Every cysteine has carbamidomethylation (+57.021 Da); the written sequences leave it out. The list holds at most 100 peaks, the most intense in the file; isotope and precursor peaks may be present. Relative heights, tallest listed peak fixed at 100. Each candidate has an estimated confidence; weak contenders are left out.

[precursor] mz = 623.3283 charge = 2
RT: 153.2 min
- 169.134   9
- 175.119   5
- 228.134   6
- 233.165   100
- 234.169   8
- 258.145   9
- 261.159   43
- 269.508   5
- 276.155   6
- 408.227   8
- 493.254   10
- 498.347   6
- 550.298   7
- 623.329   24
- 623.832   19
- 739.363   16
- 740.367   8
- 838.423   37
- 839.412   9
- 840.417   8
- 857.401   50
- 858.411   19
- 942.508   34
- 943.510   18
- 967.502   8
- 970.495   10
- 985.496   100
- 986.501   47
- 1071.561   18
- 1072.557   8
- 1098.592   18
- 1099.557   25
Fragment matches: a2+ (233.17), y8+ (985.50), b7+ (857.40), y8+ isotope (986.50), b2+ (261.16), y7+ (838.42), a8+ (942.51), b9+ (1099.56), prec++ (623.33), prec++ isotope (623.83), b7+ isotope (858.41), y9+ (1098.59), a8+ isotope (943.51), y6+ (739.36), b8+ (970.50), y8++ (493.25), b7-H2O+ (839.41), y2-H2O+ (258.15), b3+ (408.23), y8-H2O+ (967.50), b7-H2O+ isotope (840.42), y6+ isotope (740.37), a2+ isotope (234.17), int. VQ (228.13), y2+ (276.16)
First choice: FLFVQEAIEK with a sodium ion in place of a proton (+21.982 Da); the site is not settled, probability 0.90

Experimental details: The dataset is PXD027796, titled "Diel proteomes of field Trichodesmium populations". Conditions of this sample: organism: Trichodesmium; material: colonies of mixed morphology; setting: open ocean surface, subtropical Atlantic; extract: SDS protein extract, tryptic digest. Protein cleavage by trypsin. Instrument = Q Exactive HF.